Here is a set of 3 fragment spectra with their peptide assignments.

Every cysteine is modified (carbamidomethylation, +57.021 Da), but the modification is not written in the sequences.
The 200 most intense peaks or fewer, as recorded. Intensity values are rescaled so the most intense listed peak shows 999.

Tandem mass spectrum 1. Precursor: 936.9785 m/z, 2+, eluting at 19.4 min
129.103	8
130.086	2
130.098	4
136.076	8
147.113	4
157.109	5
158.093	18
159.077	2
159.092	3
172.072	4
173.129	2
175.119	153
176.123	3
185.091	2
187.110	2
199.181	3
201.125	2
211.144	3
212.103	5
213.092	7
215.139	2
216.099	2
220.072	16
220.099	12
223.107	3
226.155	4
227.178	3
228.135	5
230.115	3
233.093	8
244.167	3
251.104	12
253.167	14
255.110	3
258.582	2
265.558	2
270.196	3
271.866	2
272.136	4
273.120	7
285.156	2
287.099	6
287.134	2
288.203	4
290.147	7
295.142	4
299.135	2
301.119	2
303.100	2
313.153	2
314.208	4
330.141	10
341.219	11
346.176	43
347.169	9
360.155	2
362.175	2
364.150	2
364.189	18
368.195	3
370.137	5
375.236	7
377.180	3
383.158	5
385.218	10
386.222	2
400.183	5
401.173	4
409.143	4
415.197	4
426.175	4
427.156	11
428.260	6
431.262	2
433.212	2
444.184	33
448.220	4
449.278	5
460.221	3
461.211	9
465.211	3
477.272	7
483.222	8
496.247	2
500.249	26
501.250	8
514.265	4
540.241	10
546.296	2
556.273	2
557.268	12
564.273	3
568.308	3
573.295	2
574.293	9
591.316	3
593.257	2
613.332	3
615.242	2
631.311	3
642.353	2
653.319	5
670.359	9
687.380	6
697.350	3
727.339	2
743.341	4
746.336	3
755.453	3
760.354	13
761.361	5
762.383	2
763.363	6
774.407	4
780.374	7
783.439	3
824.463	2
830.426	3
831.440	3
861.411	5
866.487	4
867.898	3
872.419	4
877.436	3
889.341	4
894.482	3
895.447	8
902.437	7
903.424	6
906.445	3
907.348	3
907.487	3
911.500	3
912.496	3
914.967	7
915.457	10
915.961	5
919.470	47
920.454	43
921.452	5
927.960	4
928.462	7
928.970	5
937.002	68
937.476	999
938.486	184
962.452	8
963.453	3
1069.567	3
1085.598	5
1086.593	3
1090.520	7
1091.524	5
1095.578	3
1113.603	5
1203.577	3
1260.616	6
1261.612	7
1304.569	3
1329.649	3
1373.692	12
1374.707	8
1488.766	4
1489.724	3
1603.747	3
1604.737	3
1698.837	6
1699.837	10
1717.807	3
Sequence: LRDDLGLQTTPSQASDR, near certain, 99%
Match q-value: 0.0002; Taxon: Saccharomyces cerevisiae; Residues whose order the peaks leave open: L1-R2, P11-Q13
Marked peaks: 175.119 = y1, 500.249 = b4, 158.093 = y1-NH3, 253.167 = b2-NH3, 760.354 = y7, 1373.692 = y13, 1699.837 = b16+i, 385.218 = b3, 670.359 = b6, 962.452 = y9, 1374.707 = y13+i, 483.222 = b4-NH3, 501.250 = b4+i, 290.147 = y2, 273.120 = y2-NH3, 1090.520 = y10, 928.462 = p-NH3^2, 1261.612 = y12+i, 1698.837 = b16, 1260.616 = y12, 653.319 = b6-NH3, 157.109 = y1-H2O, 761.361 = y7+i, 1091.524 = y10+i, 928.970 = p-NH3^2+i, 1113.603 = b10, 861.411 = y8, 1085.598 = a10, 743.341 = y7-NH3, 927.960 = p-H2O^2, 448.220 = y4, 272.136 = y2-H2O, 295.142 = PSQ-H2O internal, 1095.578 = b10-H2O, 270.196 = b2, 1603.747 = y15, 894.482 = b8-NH3, 783.439 = b7, 911.500 = b8, 613.332 = b5, 963.453 = y9+i, 1086.593 = a10+i, 377.180 = y3, 176.123 = y1+i, 1203.577 = y11, 368.195 = b3-NH3, 912.496 = b8+i, 287.134 = SQA internal, 313.153 = PSQ internal, 386.222 = b3+i, 360.155 = y3-NH3

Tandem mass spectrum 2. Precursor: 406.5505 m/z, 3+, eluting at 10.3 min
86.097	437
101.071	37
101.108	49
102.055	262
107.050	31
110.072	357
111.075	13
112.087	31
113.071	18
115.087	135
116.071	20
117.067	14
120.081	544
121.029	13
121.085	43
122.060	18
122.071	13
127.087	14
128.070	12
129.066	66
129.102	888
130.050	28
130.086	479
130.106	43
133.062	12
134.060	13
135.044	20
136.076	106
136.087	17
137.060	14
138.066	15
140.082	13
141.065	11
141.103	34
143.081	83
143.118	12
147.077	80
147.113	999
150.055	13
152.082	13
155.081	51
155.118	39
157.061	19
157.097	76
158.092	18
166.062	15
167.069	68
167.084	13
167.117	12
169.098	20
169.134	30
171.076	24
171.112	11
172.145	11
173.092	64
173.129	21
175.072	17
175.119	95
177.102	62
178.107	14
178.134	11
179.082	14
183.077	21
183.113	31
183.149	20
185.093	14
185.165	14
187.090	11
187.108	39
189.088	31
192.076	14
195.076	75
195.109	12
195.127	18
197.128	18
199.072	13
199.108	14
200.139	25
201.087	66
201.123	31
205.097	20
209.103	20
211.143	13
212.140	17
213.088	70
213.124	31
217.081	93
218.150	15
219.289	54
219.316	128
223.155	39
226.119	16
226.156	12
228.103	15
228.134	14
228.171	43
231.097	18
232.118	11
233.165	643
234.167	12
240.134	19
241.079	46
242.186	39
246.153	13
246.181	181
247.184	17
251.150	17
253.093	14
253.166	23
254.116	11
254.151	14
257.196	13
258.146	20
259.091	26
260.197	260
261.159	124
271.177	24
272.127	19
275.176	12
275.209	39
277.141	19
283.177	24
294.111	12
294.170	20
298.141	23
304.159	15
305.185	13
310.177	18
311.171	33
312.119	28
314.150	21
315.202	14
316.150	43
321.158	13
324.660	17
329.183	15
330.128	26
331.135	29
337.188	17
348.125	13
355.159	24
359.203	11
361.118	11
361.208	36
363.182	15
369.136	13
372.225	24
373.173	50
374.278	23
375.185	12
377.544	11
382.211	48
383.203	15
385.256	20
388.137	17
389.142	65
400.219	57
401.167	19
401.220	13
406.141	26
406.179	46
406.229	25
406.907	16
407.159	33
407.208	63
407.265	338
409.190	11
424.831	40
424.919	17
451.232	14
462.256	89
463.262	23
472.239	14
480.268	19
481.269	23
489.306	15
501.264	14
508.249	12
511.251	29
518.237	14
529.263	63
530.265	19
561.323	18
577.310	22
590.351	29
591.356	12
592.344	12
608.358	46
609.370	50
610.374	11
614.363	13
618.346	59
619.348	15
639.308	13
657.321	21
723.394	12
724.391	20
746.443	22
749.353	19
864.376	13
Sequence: KAAEEAGVTDVK, near certain, 99%
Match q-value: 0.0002; Taxon: Saccharomyces cerevisiae; Residues whose order the peaks leave open: K1-A2
Marked peaks: 147.113 = y1, 129.102 = y1-H2O, 130.086 = y1-NH3, 102.055 = immonium E, 246.181 = y2, 462.256 = y4, 529.263 = b5, 618.346 = y6, 400.219 = b4, 373.173 = GVTD internal, 101.108 = a1, 382.211 = b4-H2O, 316.150 = VTD internal, 228.171 = y2-H2O, 130.106 = y1-H2O+i, 361.208 = y3, 183.113 = b2-NH3, 511.251 = b5-H2O, 312.119 = AEE-H2O internal, 330.128 = AEE internal, 200.139 = b2, 271.177 = b3, 372.225 = a4, 253.166 = b3-H2O, 463.262 = y4+i, 298.141 = VTD-H2O internal, 657.321 = b7, 258.146 = GVT internal, 401.167 = AAEE internal, 240.134 = GVT-H2O internal, 530.265 = b5+i, 561.323 = y5, 247.184 = y2+i, 329.183 = AGVT internal, 619.348 = y6+i, 254.151 = b3-NH3, 228.134 = AGV internal, 501.264 = a5, 127.087 = b3-H2O^2, 639.308 = b7-H2O, 401.220 = b4+i, 172.145 = a2

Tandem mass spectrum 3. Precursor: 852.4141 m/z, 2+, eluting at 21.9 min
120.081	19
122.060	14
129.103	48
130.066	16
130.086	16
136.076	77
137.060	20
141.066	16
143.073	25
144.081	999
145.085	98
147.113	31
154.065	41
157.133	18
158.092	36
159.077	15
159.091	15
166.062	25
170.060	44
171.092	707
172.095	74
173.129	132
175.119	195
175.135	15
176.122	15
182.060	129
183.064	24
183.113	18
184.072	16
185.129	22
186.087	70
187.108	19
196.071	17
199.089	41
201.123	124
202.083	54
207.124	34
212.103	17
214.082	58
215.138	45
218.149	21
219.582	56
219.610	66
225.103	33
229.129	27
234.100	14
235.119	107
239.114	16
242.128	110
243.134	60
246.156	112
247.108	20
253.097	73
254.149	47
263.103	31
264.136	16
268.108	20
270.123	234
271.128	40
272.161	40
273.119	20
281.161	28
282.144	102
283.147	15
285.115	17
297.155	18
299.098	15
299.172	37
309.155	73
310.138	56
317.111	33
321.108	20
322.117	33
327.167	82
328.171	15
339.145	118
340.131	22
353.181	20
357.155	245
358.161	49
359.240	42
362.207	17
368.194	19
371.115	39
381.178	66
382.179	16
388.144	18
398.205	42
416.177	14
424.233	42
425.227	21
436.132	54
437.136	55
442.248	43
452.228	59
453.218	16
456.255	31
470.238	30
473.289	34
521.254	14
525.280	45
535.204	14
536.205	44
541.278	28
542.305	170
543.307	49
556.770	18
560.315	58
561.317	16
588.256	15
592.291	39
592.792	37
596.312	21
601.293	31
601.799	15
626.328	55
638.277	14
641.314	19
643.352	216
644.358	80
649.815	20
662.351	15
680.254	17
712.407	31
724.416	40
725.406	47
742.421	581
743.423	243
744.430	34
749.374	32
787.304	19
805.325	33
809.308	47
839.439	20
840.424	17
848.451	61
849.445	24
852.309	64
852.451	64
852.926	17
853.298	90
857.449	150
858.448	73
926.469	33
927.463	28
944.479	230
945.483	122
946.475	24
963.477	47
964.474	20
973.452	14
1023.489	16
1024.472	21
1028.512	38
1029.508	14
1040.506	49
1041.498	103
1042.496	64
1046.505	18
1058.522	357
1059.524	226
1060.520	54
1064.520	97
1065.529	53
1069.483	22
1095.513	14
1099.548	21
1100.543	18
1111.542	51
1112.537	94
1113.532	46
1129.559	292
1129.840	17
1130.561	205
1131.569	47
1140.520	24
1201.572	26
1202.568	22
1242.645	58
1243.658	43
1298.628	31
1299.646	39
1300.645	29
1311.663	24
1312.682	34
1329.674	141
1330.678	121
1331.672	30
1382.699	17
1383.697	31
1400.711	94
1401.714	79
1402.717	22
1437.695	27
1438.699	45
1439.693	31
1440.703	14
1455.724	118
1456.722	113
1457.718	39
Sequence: LEYPHTDVSSSLEAR, very likely, 90%
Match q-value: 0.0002; Taxon: Saccharomyces cerevisiae; Residues whose order the peaks leave open: L1-E2, S10-E13
Marked peaks: 175.119 = y1, 246.156 = y2, 1064.520 = y10, 136.076 = immonium Y, 848.451 = y8, 243.134 = b2, 1065.529 = y10+i, 963.477 = y9, 215.138 = a2, 592.291 = y11-H2O^2, 592.792 = y11-H2O^2+i, 158.092 = y1-NH3, 749.374 = y7, 601.293 = y11^2, 1298.628 = y12, 229.129 = y2-NH3, 1201.572 = y11, 1202.568 = y11+i, 1024.472 = b9-H2O, 964.474 = y9+i, 649.815 = y12^2, 641.314 = y12-NH3^2, 1046.505 = y10-H2O, 662.351 = y6, 176.122 = y1+i, 601.799 = y11^2+i

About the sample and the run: The biological source of the sample is Saccharomyces cerevisiae. The enzyme used for digestion was trypsin. Instrument used: Q Exactive HF. Fragmentation used: HCD.